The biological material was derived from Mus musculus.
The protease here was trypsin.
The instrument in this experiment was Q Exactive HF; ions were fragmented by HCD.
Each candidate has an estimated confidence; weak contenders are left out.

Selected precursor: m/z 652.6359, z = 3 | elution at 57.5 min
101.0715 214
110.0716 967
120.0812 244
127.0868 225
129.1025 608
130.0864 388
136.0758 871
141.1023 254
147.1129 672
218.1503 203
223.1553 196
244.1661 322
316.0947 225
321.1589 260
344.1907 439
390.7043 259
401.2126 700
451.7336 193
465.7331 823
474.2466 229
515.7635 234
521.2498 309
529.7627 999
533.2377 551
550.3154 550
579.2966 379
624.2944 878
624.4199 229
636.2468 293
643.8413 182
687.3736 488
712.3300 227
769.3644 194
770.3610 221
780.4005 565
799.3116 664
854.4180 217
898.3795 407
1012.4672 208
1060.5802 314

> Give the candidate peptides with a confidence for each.
RFVFHNEQVYCPDCAK - very high

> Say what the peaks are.
529.7627 = b8^2; 110.0716 = immonium H; 136.0758 = immonium Y; 465.7331 = b7^2; 401.2126 = b6^2; 147.1129 = y1; 799.3116 = y7; 129.1025 = y1-H2O; 533.2377 = y5; 550.3154 = b4; 687.3736 = b5; 344.1907 = b5^2; 898.3795 = y8; 130.0864 = y1-NH3; 579.2966 = b9^2; 521.2498 = b8-NH3^2; 636.2468 = y6; 321.1589 = y3; 120.0812 = immonium F; 712.3300 = b11^2; 316.0947 = internal CPD; 101.0715 = immonium Q; 218.1503 = y2

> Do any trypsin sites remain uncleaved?
Cleavage was missed after R1, for a total of 1.

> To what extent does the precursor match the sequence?
m/z calculated: 652.6346. Resulting error: +2.1 ppm.

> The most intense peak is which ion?
Peak m/z 529.7627 -> b8^2: the first 8 residues (RFVFHNEQ), charge 2+.

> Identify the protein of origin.
Four and a half LIM domains protein 1 (Fhl1, P97447), residues 263 to 278.